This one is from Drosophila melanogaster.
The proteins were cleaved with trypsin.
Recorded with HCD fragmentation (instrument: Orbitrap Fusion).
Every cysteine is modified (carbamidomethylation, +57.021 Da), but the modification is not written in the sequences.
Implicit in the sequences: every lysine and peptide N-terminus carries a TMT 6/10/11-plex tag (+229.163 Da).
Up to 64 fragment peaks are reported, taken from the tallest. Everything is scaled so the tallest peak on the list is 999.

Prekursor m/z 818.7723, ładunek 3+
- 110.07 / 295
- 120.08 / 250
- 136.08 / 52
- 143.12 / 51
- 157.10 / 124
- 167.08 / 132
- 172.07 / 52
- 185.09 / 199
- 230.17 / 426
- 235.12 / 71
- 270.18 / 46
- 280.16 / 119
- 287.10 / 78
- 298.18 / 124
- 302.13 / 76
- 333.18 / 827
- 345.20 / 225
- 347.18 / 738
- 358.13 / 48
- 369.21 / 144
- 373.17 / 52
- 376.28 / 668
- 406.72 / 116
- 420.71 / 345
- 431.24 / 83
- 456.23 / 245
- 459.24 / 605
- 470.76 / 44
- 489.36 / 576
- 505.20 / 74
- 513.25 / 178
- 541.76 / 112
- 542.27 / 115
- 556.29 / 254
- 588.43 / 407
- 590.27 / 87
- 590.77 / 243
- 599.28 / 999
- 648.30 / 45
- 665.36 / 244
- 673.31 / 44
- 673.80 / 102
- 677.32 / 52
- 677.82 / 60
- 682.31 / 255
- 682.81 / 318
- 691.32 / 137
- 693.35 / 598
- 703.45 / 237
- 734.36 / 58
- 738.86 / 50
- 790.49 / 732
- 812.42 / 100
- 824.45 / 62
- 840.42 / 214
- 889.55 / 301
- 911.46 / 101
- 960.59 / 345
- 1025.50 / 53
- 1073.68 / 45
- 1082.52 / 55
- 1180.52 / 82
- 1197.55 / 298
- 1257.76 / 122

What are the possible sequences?
1. DNPHFANGDPSIAVSDVLK (prob. 99%)

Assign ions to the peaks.
110.07 = imm(H), 120.08 = imm(F), 157.10 = int(PS-CO), 167.08 = int(PS-H2O), 172.07 = int(NG), 185.09 = int(PS), 230.17 = tag ion, 235.12 = int(PH), 280.16 = int(PSI-H2O), 287.10 = int(NGD), 298.18 = int(PSI), 302.13 = int(VSD), 345.20 = b(1), 347.18 = b(4)++, 358.13 = int(ANGD), 369.21 = int(PSIA), 373.17 = int(AVSD), 376.28 = y(1), 420.71 = b(5)++, 431.24 = a(2), 456.23 = b(6)++, 459.24 = b(2), 489.36 = y(2), 513.25 = b(7)++, 541.76 = b(8)++, 542.27 = b(8)++ 13C, 556.29 = b(3), 588.43 = y(3), 590.27 = b(9)-H2O++, 590.77 = b(9)-NH3++, 599.28 = b(9)++, 665.36 = a(4), 682.31 = b(11)-H2O++, 682.81 = b(11)-H2O++ 13C, 691.32 = b(11)++, 693.35 = b(4), 703.45 = y(4), 738.86 = b(12)-H2O++, 790.49 = y(5), 812.42 = a(5), 840.42 = b(5), 889.55 = y(6), 911.46 = b(6), 960.59 = y(7), 1025.50 = b(7), 1073.68 = y(8), 1082.52 = b(8), 1180.52 = b(9)-NH3, 1197.55 = b(9), 1257.76 = y(10)

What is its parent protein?
Polychaetoid, isoform O (pyd, A0A0B4K6Y7), residues 270 to 288 (shared; other genes: 1).

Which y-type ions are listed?
y1, y2, y3, y4, y5, y6, y7, y8 and y10.

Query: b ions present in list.
b1, b2, b3, b4, b5, b6, b7, b8, b9 and b11.

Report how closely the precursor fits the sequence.
The computed m/z is 818.7725; the error is therefore -0.2 ppm.